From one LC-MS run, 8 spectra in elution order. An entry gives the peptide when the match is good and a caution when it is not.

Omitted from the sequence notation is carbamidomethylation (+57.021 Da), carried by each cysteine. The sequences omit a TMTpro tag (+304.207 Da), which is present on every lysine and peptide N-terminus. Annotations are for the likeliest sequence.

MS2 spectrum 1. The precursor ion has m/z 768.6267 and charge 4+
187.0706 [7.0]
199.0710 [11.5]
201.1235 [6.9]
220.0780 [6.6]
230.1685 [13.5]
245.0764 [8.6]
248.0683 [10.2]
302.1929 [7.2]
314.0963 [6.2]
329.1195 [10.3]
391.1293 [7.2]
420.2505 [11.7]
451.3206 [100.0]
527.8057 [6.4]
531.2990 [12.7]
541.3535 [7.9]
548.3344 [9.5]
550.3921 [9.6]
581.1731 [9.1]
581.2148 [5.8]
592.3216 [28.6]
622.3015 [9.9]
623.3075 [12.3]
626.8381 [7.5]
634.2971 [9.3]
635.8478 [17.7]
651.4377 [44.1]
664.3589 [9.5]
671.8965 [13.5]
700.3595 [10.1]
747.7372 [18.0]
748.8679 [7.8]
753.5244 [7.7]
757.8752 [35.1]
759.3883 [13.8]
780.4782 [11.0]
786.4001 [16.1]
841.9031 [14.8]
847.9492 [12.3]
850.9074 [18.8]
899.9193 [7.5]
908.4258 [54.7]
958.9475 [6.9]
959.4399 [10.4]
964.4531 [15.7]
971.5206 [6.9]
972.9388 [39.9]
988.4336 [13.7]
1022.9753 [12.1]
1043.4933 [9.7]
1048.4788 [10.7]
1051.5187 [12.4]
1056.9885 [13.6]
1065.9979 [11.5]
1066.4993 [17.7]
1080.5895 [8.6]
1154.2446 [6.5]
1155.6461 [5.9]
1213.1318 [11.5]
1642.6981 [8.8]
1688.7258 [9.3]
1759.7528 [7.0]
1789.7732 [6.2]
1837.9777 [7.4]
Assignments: 451.3206 (y1 +K) | 550.3921 (y2 +V) | 651.4377 (y3 +T) | 780.4782 (y4 +E) | 622.3015 (b3 +DSD) | 527.8057 (b4++ +K) | 592.3216 (b5++ +E) | 635.8478 (b6++ +S) | 700.3595 (b7++ +E) | 757.8752 (b8++ +D) | 786.4001 (b9++ +G) | 850.9074 (b10++ +E) | 908.4258 (b11++ +D) | 972.9388 (b12++ +E) | 1065.9979 (b14++ +VS) | 626.8381 (b6-H2O++) | 748.8679 (b8-H2O++) | 841.9031 (b10-H2O++) | 899.9193 (b11-NH3++) | 1056.9885 (b14-H2O++) | 187.0706 (int(GE)) | 201.1235 (int(TV)) | 245.0764 (int(ED)) | 248.0683 (int(SC)) | 391.1293 (int(CET)) | 548.3344 (int(DK)) | 623.3075 (b3 M+1) | 1066.4993 (b14++ M+1)
Peptide call: DSDKESEDGEDEVSCETVK selected as M+1 [0.99]

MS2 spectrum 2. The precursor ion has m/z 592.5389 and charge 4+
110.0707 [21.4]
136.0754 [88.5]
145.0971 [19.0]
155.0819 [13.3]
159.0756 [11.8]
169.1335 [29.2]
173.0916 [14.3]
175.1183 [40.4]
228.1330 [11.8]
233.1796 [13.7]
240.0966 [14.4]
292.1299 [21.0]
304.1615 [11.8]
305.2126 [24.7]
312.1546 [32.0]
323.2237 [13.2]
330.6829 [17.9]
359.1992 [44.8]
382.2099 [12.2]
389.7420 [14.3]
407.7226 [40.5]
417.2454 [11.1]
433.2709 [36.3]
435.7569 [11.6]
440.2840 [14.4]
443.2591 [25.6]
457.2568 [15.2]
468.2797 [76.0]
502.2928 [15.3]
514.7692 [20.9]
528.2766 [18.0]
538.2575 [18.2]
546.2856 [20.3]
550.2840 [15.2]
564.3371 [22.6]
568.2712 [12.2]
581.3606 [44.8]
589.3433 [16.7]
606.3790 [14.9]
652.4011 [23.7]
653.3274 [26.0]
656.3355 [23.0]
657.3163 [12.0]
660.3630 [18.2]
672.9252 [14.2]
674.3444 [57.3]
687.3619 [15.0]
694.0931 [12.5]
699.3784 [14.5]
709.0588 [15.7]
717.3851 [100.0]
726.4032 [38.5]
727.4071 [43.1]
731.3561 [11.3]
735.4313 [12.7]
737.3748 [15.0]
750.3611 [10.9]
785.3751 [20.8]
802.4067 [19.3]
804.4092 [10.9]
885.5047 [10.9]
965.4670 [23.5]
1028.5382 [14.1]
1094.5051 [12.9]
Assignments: 175.1183 (y1 +R) | 304.1615 (y2 +E) | 417.2454 (y3 +L) | 546.2856 (y4 +E) | 674.3444 (y5 +Q) | 802.4067 (y6 +Q) | 965.4670 (y7 +Y) | 1094.5051 (y8 +E) | 433.2709 (b1 +Q) | 660.3630 (b4 +T(-18.01)SG) | 717.3851 (b5 +G) | 1028.5382 (b8 +PVD) | 528.2766 (y4-H2O) | 656.3355 (y5-H2O) | 657.3163 (y5-NH3) | 785.3751 (y6-NH3) | 699.3784 (b5-H2O) | 312.1546 (int(PVD)) | 136.0754 (immonium Y) | 305.2126 (tag ion)
Peptide call: QT(-18.01)SGGPVDASSEYQQELER [0.50]; else QTS(-18.01)GGPVDASSEYQQELER [0.35]
Same sequence; the site is what is uncertain.

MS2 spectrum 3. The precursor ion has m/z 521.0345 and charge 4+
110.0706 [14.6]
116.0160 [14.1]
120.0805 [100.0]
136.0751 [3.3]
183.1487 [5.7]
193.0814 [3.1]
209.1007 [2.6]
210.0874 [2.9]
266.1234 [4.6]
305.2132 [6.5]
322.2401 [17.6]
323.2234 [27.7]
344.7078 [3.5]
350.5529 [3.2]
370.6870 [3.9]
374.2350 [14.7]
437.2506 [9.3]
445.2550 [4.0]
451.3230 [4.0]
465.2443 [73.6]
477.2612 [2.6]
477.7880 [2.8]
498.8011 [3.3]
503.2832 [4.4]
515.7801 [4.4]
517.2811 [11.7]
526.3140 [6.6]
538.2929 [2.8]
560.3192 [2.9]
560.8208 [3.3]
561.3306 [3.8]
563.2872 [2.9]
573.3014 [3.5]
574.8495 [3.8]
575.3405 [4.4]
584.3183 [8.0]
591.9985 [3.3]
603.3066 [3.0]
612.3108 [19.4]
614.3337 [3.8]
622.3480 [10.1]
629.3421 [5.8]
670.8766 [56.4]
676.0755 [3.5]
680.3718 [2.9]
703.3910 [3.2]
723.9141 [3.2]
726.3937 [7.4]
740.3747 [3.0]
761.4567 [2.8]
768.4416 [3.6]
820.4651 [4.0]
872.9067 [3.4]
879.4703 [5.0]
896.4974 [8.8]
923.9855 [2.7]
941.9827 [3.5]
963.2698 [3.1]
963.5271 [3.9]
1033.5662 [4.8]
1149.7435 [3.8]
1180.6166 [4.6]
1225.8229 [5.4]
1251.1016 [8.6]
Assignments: no assignments
Peptide call: none found

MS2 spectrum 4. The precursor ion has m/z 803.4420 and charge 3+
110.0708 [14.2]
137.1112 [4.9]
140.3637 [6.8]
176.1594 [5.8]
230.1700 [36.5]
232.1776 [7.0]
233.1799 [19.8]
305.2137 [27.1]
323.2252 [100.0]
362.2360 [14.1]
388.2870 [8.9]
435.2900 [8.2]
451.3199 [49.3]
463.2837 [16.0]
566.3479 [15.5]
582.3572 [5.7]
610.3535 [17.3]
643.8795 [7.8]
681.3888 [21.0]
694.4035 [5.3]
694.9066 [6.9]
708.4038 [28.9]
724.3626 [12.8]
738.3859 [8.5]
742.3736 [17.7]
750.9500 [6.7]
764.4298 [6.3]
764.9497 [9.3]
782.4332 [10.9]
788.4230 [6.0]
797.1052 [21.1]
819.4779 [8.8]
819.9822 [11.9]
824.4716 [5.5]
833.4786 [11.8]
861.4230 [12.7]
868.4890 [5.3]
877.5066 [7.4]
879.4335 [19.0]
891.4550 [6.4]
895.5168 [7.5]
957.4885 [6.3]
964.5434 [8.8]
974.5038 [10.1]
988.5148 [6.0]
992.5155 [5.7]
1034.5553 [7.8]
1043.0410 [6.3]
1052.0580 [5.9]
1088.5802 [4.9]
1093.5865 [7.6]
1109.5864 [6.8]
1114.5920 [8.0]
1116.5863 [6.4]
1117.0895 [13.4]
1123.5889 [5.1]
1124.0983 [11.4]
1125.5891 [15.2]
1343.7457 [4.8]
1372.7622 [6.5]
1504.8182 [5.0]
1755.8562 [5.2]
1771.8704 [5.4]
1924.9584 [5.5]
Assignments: 708.4038 (y9++) | 764.9497 (y10++ +I) | 362.2360 (b1 +G) | 879.4335 (b6) | 992.5155 (b7 +I) | 1117.0895 (b15++) | 861.4230 (b6-H2O) | 974.5038 (b7-H2O) | 797.1052 (prec-H2O+++) | 305.2137 (tag ion)
Peptide call: GNMNSAISVTMRSFKR selected as M+1 [0.55]

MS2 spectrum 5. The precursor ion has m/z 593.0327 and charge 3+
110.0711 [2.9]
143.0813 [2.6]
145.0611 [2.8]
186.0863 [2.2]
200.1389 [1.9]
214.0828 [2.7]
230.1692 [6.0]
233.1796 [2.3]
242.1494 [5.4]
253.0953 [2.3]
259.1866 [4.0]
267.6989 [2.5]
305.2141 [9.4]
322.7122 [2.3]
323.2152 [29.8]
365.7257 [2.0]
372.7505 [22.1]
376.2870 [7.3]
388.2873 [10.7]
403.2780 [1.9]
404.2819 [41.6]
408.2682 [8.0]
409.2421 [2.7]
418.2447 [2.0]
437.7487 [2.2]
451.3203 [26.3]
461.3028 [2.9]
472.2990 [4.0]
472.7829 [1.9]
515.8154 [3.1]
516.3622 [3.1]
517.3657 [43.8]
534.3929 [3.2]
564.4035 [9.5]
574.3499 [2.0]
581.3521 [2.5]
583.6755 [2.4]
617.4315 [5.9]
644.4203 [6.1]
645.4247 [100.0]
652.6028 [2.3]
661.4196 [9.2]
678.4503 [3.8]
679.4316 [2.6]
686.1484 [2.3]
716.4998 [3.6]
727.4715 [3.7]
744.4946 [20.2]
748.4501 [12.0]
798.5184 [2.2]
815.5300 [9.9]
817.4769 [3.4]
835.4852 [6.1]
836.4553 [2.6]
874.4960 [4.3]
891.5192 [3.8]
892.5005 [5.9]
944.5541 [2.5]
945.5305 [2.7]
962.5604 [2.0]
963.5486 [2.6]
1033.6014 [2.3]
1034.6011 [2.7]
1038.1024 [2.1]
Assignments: 451.3203 (y1 +K) | 564.4035 (y2 +L) | 678.4503 (y3 +N) | 891.5192 (y6 +GS(-18.01)S) | 962.5604 (y7 +A) | 1033.6014 (y8 +A) | 404.2819 (b1 +V) | 517.3657 (b2 +I) | 645.4247 (b3 +Q) | 744.4946 (b4 +V) | 815.5300 (b5 +A) | 661.4196 (y3-NH3) | 748.4501 (y4-NH3) | 817.4769 (y5-NH3) | 409.2421 (y5-NH3++) | 874.4960 (y6-NH3) | 437.7487 (y6-NH3++) | 944.5541 (y7-H2O) | 945.5305 (y7-NH3) | 472.7829 (y7-H2O++) | 727.4715 (b4-NH3) | 376.2870 (a1) | 617.4315 (a3) | 716.4998 (a4) | 143.0813 (int(AA)) | 214.0828 (int(GS(-18.01)S)) | 242.1494 (int(IQ)) | 305.2141 (tag ion) | 1034.6011 (y8 M+1)
Peptide call: VIQVAAGS(-18.01)SNLK [0.50]; else VIQVAAGSS(-18.01)NLK [0.40]
Same sequence; the site is what is uncertain.

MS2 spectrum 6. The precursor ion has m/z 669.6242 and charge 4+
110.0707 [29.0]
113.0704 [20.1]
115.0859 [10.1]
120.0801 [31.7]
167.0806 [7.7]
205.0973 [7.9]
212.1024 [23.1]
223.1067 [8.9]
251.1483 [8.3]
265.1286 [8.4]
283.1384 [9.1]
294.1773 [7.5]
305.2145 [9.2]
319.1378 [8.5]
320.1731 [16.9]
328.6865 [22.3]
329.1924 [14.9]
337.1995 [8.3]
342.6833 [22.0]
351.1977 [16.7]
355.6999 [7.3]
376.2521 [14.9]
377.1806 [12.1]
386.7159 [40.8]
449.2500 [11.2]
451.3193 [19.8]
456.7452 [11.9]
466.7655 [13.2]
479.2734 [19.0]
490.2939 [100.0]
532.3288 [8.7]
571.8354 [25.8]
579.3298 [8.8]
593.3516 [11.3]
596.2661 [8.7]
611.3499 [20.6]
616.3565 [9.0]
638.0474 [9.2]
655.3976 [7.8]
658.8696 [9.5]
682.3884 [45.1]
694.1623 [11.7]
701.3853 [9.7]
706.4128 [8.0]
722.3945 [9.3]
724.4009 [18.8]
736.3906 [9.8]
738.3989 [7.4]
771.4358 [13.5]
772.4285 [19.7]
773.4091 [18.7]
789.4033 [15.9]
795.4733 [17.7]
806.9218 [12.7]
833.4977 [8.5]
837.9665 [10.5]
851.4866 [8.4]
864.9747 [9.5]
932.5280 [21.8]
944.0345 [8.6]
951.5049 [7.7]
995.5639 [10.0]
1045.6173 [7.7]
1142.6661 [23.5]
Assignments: 451.3193 (y1 +K) | 611.3499 (y2 +C) | 682.3884 (y3 +A) | 795.4733 (y4 +I) | 932.5280 (y5 +H) | 466.7655 (y5++) | 1045.6173 (y6 +L) | 1142.6661 (y7 +P) | 571.8354 (y7++) | 724.4009 (y10++ +GFT) | 376.2521 (b1 +A) | 490.2939 (b2 +N) | 701.3853 (b4 +PN) | 772.4285 (b5 +A) | 773.4091 (y11-NH3++) | 864.9747 (y13-H2O++) | 806.9218 (b13-NH3++) | 205.0973 (int(GF)) | 212.1024 (int(NP)) | 251.1483 (int(LH)) | 283.1384 (int(PNA)) | 449.2500 (int(TPLH)) | 110.0707 (immonium H) | 120.0801 (immonium F) | 305.2145 (tag ion)
Peptide call: ANPNARALN(+0.98)GFTPLHIACK selected as M+1 [0.90]

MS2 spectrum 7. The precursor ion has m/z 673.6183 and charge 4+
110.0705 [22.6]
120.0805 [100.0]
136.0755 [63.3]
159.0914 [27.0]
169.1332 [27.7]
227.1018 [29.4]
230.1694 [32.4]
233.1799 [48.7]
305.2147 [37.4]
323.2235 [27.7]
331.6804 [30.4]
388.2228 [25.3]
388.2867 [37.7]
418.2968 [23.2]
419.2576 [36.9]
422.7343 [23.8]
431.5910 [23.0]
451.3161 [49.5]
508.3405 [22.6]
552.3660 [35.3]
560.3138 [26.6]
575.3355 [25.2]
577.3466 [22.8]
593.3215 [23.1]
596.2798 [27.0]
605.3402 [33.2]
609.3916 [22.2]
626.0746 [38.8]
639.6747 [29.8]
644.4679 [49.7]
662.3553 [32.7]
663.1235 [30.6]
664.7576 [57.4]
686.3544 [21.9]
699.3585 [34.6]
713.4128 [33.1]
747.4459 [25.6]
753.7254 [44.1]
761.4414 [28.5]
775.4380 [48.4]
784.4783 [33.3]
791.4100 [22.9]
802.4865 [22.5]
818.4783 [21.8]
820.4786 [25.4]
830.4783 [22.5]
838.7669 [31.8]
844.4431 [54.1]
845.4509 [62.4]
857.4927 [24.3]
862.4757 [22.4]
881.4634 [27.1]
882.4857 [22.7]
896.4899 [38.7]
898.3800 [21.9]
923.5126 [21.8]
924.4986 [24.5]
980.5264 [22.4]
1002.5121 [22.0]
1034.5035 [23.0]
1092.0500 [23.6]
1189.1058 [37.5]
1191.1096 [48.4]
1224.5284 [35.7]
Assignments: 451.3161 (y1 +K) | 552.3660 (y2 +T) | 639.6747 (y11+++) | 419.2576 (b1 +N) | 605.3402 (b2 +W) | 662.3553 (b3 +G) | 775.4380 (b4 +L) | 862.4757 (b5 +S) | 845.4509 (b5-NH3) | 577.3466 (a2) | 747.4459 (a4) | 120.0805 (immonium F) | 136.0755 (immonium Y) | 159.0914 (immonium W) | 305.2147 (tag ion)
Peptide call: NWGLSFYADKPETTK, carrying a sodium ion in place of a proton (+21.982 Da) at an undetermined site [0.90]

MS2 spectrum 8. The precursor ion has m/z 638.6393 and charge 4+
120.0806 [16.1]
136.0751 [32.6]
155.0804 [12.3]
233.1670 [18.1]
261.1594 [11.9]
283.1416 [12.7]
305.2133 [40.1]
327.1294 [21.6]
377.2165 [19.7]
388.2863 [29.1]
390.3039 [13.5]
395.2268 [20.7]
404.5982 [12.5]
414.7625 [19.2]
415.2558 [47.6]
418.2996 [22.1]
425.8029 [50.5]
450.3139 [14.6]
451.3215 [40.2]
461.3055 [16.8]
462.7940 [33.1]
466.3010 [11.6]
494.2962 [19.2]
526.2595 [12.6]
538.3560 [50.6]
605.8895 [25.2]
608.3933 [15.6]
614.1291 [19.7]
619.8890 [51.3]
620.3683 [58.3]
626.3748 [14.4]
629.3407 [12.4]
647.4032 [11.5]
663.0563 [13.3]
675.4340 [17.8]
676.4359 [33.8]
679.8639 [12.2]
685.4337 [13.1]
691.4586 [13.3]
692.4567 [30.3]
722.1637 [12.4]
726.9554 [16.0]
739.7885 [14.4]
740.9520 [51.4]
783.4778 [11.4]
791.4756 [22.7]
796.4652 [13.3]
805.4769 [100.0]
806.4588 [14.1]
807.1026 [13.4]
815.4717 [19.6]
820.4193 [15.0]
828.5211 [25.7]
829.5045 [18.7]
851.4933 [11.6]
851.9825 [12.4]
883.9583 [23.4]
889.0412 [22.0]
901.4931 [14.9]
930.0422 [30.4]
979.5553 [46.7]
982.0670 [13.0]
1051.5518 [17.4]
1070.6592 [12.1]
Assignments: 451.3215 (y1 +K) | 675.4340 (y3 +Q(-17.03)L) | 829.5045 (y5 +PG) | 415.2558 (y5++) | 418.2996 (b1 +L) | 425.8029 (b2++ +K) | 538.3560 (b4++ +PQ) | 619.8890 (b5++ +Y) | 676.4359 (b6++ +L) | 740.9520 (b7++ +E) | 805.4769 (b8++ +E) | 796.4652 (b8-H2O++) | 930.0422 (b11-H2O++) | 390.3039 (a1) | 136.0751 (immonium Y) | 305.2133 (tag ion)
Peptide call: LKPQYLEELPGQ(-17.03)LK [0.60]

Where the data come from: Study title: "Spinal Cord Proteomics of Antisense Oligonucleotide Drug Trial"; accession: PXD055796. Taxonomy: Homo sapiens. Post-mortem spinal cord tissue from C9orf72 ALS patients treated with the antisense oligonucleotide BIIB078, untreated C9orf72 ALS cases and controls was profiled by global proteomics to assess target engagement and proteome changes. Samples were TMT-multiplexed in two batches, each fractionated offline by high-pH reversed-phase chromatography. Experimental condition: run type: fraction series; material: spinal cord tissue; extract: high-pH reversed-phase peptide fraction; fraction: 24. Protease used: trypsin. The spectra come from Orbitrap Astral, and fragmentation was by HCD.